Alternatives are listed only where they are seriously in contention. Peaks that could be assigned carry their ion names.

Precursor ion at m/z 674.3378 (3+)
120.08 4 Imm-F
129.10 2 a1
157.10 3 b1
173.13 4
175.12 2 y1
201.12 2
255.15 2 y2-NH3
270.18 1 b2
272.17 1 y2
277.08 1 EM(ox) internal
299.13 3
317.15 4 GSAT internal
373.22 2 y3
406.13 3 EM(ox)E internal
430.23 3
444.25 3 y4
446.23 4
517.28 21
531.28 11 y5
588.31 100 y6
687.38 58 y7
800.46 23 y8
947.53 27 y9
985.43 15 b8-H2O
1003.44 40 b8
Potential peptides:
1. (carb)-LLEM(ox)EEQAAFLVGSATPR, 90%
Modified residues: carbamylation on the N-terminus and oxidation on M4; Theoretical neutral mass: 2019.9935 Da; Mass error: -1.0 ppm; Matched intensity: 89%; Protein: Amine oxidase [copper-containing] 3 (AOC3, Q16853); Precursor neutral mass: 2019.992 Da; Order not fixed by the main ion series: E3-A8

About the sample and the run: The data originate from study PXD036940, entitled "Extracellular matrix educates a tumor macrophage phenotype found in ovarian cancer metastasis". The sample was prepared from Homo sapiens. Recorded for this sample: clinical group: ovarian cancer metastasis; extract: ECM enrichment, urea solubilization, trypsin digest. The digest was prepared with trypsin. Acquired on Q Exactive.